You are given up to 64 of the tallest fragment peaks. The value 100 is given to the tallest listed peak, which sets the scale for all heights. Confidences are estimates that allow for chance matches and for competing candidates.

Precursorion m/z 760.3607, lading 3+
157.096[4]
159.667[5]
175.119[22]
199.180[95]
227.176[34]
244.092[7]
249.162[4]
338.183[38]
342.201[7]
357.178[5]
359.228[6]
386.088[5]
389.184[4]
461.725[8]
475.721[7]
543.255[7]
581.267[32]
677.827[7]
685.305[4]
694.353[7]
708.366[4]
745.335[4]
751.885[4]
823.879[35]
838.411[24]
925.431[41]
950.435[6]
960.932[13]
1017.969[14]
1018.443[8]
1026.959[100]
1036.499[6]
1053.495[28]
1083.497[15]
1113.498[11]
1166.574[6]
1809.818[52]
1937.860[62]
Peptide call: not identified
Measured neutral mass: 2278.060 Da

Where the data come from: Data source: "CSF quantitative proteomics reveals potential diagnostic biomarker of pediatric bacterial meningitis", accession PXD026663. The sample was obtained from Homo sapiens. Experimental condition: material: cerebrospinal fluid. Protease: trypsin. The instrument was Q Exactive. Processing: isotope clusters collapsed and converted to charge 1; other peaks left as measured.